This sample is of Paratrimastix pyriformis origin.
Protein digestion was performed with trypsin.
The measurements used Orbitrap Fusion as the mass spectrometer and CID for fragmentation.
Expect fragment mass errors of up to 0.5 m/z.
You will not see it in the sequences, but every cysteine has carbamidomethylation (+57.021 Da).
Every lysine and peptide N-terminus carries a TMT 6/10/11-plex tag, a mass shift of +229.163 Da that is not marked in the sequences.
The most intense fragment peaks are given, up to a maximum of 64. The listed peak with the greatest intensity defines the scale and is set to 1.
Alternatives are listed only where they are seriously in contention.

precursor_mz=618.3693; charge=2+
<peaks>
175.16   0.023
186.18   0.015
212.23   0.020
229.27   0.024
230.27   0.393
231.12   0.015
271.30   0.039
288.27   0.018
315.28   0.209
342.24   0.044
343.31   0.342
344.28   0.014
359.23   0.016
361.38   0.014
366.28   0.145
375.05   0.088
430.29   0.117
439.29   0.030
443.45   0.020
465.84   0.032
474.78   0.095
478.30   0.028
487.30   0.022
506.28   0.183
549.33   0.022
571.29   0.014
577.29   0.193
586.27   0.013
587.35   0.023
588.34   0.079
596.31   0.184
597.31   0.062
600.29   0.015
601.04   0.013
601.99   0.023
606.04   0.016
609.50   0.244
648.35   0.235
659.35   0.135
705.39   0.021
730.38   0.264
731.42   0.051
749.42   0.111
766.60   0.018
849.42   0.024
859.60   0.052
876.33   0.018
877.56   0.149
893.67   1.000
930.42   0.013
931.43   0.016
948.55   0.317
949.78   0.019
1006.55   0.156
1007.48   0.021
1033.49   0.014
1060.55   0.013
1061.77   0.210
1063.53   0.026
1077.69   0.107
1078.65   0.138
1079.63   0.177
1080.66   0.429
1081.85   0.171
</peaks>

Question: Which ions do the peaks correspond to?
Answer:
| m/z | ion |
|---|---|
| 175.16 | y1 +R |
| 359.23 | y3 +AL |
| 487.30 | y4 +Q |
| 588.34 | y5 +T |
| 659.35 | y6 +A |
| 730.38 | y7 +A |
| 893.67 | y8 +Y |
| 343.31 | b1 +I |
| 506.28 | b2 +Y |
| 577.29 | b3 +A |
| 648.35 | b4 +A |
| 749.42 | b5 +T |
| 877.56 | b6 +Q |
| 948.55 | b7 +A |
| 271.30 | y2-NH3 |
| 342.24 | y3-NH3 |
| 859.60 | b6-H2O |
| 315.28 | a1 |
| 478.30 | a2 |
| 549.33 | a3 |
| 849.42 | a6 |
| 609.50 | parent-H2O++ |

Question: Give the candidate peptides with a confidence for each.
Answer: IYAATQALR - almost certain, 99%